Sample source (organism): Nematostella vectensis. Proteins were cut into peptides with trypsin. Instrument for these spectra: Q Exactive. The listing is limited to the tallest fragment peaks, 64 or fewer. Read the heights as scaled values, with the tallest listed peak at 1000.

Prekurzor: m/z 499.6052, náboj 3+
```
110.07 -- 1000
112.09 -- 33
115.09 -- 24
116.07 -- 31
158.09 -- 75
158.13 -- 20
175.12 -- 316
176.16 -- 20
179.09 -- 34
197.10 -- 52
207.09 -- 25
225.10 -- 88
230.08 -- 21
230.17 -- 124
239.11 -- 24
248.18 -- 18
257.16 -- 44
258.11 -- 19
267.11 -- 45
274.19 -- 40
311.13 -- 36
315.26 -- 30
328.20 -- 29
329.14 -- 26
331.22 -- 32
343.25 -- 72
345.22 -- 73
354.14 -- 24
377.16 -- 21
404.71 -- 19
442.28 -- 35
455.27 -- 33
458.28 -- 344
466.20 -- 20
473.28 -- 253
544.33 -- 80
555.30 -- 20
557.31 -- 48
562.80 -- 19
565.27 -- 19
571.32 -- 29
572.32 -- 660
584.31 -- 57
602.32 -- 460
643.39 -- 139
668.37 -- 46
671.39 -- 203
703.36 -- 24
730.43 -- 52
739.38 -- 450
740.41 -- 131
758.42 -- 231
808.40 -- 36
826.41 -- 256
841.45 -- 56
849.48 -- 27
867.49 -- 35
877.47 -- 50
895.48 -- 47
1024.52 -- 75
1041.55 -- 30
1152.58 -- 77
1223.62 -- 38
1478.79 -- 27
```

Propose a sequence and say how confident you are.
(tmt)-LDNVSHEQAVR [confident, 99%]

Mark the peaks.
175.12 y1 | 274.19 y2 | 345.22 y3 | 473.28 y4 | 602.32 y5 | 739.38 y6 | 826.41 y7 | 343.25 b1 | 458.28 b2 | 572.32 b3 | 671.39 b4 | 758.42 b5 | 895.48 b6 | 1024.52 b7 | 1152.58 b8 | 1223.62 b9 | 158.09 y1-NH3 | 257.16 y2-NH3 | 328.20 y3-NH3 | 455.27 y4-H2O | 584.31 y5-H2O | 808.40 y7-H2O | 404.71 y7-H2O++ | 555.30 b3-NH3 | 740.41 b5-H2O | 877.47 b6-H2O | 315.26 a1 | 544.33 a3 | 643.39 a4 | 730.43 a5 | 867.49 a6 | 197.10 internal-SH-CO | 207.09 internal-SH-H2O | 225.10 internal-SH | 230.08 internal-DN | 239.11 internal-HE-CO | 258.11 internal-EQ | 267.11 internal-HE | 329.14 internal-DNV | 354.14 internal-SHE | 466.20 internal-HEQA | 110.07 Imm-H | 112.09 Imm-R-NH3 | 230.17 intact tag

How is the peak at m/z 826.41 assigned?
The peak at m/z 826.41 is assigned to y7, which represents the last 7 residues (SHEQAVR), charge 1+.

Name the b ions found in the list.
b1, b2, b3, b4, b5, b6, b7, b8 and b9.

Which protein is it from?
PDZ domain-containing protein (NEMVEDRAFT_v1g239679, A7RNZ6), residues 95 to 105; the same sequence is also encoded elsewhere (other genes: 1).

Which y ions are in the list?
y1, y2, y3, y4, y5, y6 and y7.